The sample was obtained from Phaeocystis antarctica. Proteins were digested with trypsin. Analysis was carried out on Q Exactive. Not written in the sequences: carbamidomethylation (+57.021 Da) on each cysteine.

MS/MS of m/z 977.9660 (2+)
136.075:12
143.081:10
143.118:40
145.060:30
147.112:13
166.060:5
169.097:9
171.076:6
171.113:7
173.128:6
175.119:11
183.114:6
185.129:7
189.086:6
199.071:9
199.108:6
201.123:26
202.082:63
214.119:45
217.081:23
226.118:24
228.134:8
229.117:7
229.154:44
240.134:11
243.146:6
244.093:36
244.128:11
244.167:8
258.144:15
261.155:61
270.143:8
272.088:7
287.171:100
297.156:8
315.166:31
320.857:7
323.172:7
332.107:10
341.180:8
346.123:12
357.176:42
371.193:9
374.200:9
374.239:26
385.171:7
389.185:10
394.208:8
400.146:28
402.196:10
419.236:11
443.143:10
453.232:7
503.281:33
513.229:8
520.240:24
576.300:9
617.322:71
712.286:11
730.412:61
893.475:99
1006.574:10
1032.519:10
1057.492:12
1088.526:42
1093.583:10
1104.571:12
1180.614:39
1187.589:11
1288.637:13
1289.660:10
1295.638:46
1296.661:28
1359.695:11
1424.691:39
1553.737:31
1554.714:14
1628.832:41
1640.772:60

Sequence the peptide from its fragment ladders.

The neutral mass of the precursor (m/z 977.9660, 2+) is 1953.917 Da.

y series from the C-terminal end, starting value H2O + H+ (19.018):
y1 147.112: +128.094 = K
y2 261.155: +114.043 = N
y3 374.239: +113.084 = L/I
y4 503.281: +129.042 = E
y5 617.322: +114.041 = N
y6 730.412: +113.090 = L/I
y7 893.475: +163.063 = Y
y8 1006.574: +113.099 = L/I
y? 1424.691: +418.117 = a gap, not read here
y? 1553.737: +129.046 = E
y? 1640.772: +87.035 = S
End of the y ladder to MH+: 314.15 = perhaps Q + W (order unknown)

b-ion series, N-terminus onward, starting at 1.007 (a proton):
b2 145.060: +144.053 = perhaps G + S (order unknown)
b3 202.082: +57.022 = G
b4 315.166: +113.084 = L/I
b5 402.196: +87.030 = S

Reading, N- to C-terminus: {144.053}GLSE{418.117}LYLNELNK (unresolved stretches are given as masses). L stands for leucine or isoleucine, which have the same mass.

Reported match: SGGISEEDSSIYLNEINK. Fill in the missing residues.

- SG: calculated 144.053, observed 144.053
- EDSS: calculated 418.134, observed 418.117
Its calculated mass is 1953.917 Da, and the precursor gives 1953.917.

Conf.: 99%
Marked peaks: 147.112 -> y1, 261.155 -> y2, 374.239 -> y3, 503.281 -> y4, 617.322 -> y5, 730.412 -> y6, 893.475 -> y7, 1006.574 -> y8, 1093.583 -> y9, 1180.614 -> y10, 1295.638 -> y11, 1424.691 -> y12, 1553.737 -> y13, 1640.772 -> y14, 145.060 -> b2, 202.082 -> b3, 315.166 -> b4, 402.196 -> b5, 243.146 -> y2-H2O, 244.128 -> y2-NH3, 297.156 -> b4-H2O, 513.229 -> b6-H2O, 287.171 -> a4, 374.200 -> a5, 143.118 -> internal-GI-CO, 171.113 -> internal-GI, 173.128 -> internal-IS-CO, 183.114 -> internal-IS-H2O, 189.086 -> internal-SE-CO, 199.071 -> internal-SE-H2O, 201.123 -> internal-IS, 217.081 -> internal-SE, 228.134 -> internal-LN, 240.134 -> internal-GIS-H2O, 244.093 -> internal-NE, 258.144 -> internal-GIS, 332.107 -> internal-EDS, 346.123 -> internal-SEE, 357.176 -> internal-LNE, 520.240 -> internal-YLNE, 136.075 -> Y immonium